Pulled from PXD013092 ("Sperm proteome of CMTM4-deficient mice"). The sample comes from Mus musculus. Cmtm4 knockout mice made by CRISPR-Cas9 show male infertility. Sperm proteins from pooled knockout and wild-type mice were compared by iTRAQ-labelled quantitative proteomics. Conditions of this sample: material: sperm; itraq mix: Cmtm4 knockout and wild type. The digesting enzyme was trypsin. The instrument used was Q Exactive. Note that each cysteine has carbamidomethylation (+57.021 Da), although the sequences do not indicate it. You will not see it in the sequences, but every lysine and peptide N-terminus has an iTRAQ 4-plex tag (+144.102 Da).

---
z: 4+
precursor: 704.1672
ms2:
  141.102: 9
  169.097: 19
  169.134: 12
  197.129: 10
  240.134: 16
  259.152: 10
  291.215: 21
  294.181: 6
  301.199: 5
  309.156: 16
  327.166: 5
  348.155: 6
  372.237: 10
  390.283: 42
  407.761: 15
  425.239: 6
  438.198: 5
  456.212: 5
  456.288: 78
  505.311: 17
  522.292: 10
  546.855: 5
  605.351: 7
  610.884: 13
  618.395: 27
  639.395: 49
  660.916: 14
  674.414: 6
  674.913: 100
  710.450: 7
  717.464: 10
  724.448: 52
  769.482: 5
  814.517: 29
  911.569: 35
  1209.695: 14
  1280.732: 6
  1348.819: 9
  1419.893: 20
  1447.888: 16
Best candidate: GVAGALRPLLQGAVPAASEPPVLDVK 0.99
PTMs: only the fixed ones; Chemical formula: C122[13C]6H217N33[15N]2O35; Theoretical neutral mass: 2812.6418 Da; Mass error: -0.8 ppm; Share of listed intensity explained: 88%; Bond coverage: 15 of 25; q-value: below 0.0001; Protein match: Cytochrome b-c1 complex subunit Rieske, mitochondrial (Uqcrfs1, Q9CR68); Neutral mass: 2812.640 Da
What each peak is: y1 (291.215), y2 (390.283), y3 (505.311), y4 (618.395), y5 (717.464), y6 (814.517), y6(2+) (407.761), y7 (911.569), y7(2+) (456.288), b2 (301.199), b3 (372.237), b7 (769.482), b10(2+) (546.855), b11(2+) (610.884), b12(2+) (639.395), b13 (1348.819), b13(2+) (674.913), b14 (1447.888), b14(2+) (724.448), a14 (1419.893), int(PA-CO) (141.102), int(PA) (169.097), int(VP-CO) (169.134), int(VP) (197.129), int(PAA) (240.134), int(PPV) (294.181), int(PAAS) (327.166), int(PVLD) (425.239), int(PAASE) (456.212), int(PPVLD) (522.292)